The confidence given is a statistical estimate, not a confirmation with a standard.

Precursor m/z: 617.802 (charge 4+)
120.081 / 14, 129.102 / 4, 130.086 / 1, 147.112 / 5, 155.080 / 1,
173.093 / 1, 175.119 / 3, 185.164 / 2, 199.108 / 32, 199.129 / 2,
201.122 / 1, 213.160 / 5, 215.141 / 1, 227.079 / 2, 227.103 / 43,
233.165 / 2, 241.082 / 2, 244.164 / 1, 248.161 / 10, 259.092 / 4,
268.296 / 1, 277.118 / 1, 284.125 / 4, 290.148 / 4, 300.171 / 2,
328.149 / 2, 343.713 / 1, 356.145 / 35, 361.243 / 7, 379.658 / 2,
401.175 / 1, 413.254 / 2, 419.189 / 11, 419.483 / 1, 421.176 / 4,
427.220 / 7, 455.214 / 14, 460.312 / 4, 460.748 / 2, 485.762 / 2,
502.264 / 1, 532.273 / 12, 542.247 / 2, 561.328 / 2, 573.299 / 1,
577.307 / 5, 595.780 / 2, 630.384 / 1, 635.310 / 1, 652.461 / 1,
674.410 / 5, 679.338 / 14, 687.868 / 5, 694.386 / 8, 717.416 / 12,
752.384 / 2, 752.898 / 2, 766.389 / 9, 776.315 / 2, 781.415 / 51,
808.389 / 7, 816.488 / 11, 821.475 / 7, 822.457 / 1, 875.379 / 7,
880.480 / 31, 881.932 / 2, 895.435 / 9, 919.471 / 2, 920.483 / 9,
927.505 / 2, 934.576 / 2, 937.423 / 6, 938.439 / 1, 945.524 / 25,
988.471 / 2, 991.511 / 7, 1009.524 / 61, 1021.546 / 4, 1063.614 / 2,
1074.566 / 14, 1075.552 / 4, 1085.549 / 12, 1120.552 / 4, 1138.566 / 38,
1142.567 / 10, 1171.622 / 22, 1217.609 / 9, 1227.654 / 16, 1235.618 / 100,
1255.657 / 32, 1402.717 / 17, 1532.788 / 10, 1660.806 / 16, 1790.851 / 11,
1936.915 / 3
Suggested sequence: RQLPFRGDDGIFEEEFIEDR, 99%
Modifications: none
Elemental formula: C109H162N30O36
Calculated mass: 2467.1768 Da
Intensity explained: 22%
Bond coverage: 12 of 19
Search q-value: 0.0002
Neutral mass: 2467.179 Da
Order not shown by the fragments: R1-D8
Explained peaks:
120.08 → imm(F)
175.12 → y_1
290.15 → y_2
401.18 → y_3-18
419.19 → y_3
485.76 → b_8^2
532.27 → y_4
679.34 → y_5
766.39 → b_13^2
808.39 → y_6
895.44 → b_15^2
937.42 → y_7
1085.55 → b_9
1142.57 → b_10
1227.65 → a_11
1255.66 → b_11
1402.72 → b_12
1660.81 → b_14
1936.92 → b_16

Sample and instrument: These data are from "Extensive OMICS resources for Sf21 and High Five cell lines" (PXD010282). Species in the dataset: Spodoptera frugiperda and Trichoplusia ni. Recorded for this sample: strain: High Five; material: cells; extract: tryptic peptides, high pH reversed-phase prefractionated; method: MaxQuant Andromeda peak list, HCD FTMS. Cleaved with trypsin. Fragments with a clear isotope pattern were recalculated as singly charged ions.